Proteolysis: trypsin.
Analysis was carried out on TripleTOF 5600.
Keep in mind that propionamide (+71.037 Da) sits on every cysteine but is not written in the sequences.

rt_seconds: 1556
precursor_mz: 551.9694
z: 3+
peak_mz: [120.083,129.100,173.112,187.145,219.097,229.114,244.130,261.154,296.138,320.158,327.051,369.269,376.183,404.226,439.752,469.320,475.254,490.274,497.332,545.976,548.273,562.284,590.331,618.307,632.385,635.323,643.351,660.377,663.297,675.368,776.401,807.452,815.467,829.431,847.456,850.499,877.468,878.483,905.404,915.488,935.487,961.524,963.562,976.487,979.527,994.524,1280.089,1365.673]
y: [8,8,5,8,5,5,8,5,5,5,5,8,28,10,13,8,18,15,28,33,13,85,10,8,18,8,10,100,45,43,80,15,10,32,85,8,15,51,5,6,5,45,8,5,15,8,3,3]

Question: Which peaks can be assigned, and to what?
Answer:
- 376.18: y(4)
- 475.25: y(5) +V
- 562.28: y(6) +S
- 675.37: y(7) +I
- 776.40: y(8) +T
- 847.46: y(9) +A
- 994.52: y(10) +F
- 660.38: b(5)
- 807.45: b(6) +F
- 404.23: b(6)(2+)
- 878.48: b(7) +A
- 439.75: b(7)(2+)
- 979.53: b(8) +T
- 490.27: b(8)(2+)
- 590.33: b(10)(2+) +IS
- 244.13: y(2)-18
- 829.43: y(9)-18
- 643.35: b(5)-17
- 961.52: b(8)-18
- 632.39: a(5)
- 850.50: a(7)
- 545.98: precursor-18(3+)
- 120.08: imm(F)

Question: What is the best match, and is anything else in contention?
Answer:
* RVIQYFATISVGGDK: 99%

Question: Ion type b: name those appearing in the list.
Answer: b5, b6, b7, b8 and b10.